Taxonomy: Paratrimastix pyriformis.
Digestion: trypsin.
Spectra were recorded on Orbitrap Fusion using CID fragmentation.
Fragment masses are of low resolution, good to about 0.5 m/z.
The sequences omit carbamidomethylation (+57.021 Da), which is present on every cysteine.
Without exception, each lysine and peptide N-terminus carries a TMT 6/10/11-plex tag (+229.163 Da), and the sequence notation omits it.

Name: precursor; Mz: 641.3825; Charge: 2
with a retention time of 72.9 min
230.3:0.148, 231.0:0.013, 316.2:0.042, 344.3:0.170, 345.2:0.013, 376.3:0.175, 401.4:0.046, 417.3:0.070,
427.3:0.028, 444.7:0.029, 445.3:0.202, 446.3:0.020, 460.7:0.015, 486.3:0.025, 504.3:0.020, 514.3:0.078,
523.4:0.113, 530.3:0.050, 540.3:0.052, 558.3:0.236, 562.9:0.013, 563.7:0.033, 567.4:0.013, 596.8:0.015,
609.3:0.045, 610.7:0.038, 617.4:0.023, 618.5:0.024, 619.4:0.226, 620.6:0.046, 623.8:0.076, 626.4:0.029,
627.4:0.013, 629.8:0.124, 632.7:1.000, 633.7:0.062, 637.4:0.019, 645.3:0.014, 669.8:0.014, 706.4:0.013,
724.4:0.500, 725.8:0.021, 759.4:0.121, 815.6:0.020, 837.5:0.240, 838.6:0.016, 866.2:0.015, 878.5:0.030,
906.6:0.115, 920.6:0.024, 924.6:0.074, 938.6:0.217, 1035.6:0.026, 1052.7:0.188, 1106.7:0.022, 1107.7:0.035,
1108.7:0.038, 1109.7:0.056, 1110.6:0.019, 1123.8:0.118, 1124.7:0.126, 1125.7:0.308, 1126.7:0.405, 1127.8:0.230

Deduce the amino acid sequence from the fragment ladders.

A precursor at m/z 641.3825 with charge 2+ means a neutral mass of 1280.750 Da.

y series from the C-terminal end, starting value H2O + H+ (19.018):
y1 376.3: +357.3 = K(+229.16)
y2 523.4: +147.1 = F
y3 637.4: +114.0 = N
y4 724.4: +87.0 = S
y5 837.5: +113.1 = L/I
y6 938.6: +101.1 = T
Mass difference, last y ion to MH+: 343.2 = N with the terminal +229.16

b ladder as read from the N-terminus, with a proton (1.007) as the base:
b1 344.3: +343.3 = N with the terminal +229.16
b2 445.3: +101.0 = T
b3 558.3: +113.0 = L/I
b5 759.4: +201.1 = a gap, perhaps N + S
b6 906.6: +147.2 = F
From the final b ion to the whole peptide (MH+ minus water): 357.1 = K(+229.16)

The peptide matched here is NTISNFK; its mass is calculated as 1280.749 Da. Caveat: nothing in these steps tells L from I.

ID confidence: high
Fragment assignments:
a1 316.2
b1 344.3
y1 376.3
a2 417.3
b2-H2O 427.3
b2 445.3
b2 M+1 446.3
y2 523.4
a3 530.3
b3-H2O 540.3
b3 558.3
a4 617.4
y3-H2O 619.4
precursor-H2O++ 632.7
y3 637.4
y4 724.4
b5 759.4
y5 837.5
y5 M+1 838.6
a6 878.5
b6 906.6
y6-H2O 920.6
y6 938.6